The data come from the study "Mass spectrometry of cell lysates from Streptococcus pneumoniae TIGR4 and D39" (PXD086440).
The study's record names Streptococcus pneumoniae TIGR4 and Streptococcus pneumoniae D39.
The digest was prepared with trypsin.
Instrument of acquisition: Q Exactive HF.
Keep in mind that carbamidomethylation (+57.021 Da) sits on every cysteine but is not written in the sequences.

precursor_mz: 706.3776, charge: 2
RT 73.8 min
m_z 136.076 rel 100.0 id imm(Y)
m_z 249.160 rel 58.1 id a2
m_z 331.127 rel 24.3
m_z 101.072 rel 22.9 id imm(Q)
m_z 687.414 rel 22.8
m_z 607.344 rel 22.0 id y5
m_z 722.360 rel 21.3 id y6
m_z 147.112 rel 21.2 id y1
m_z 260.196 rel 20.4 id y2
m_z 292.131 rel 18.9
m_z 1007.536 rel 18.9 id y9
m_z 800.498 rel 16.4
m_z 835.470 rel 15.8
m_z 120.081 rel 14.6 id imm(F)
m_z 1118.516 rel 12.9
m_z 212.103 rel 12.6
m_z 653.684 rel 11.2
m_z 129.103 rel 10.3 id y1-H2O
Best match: LYQTAIDFAELK (99%)
Modifications: none
Formula: C66H102N14O20
Calculated mass: 1410.7395 Da
Error: +0.8 ppm
Explained intensity: 70%
Bond coverage: 5 of 11
From protein: Uncharacterized RNA methyltransferase SP_1029 (SP_1029, Q97R12)
Location: 292-303
Organism: Streptococcus pneumoniae
Precursor neutral mass: 1410.741 Da
Order not shown by the fragments: L1-Q3, T4-I6, F8-E10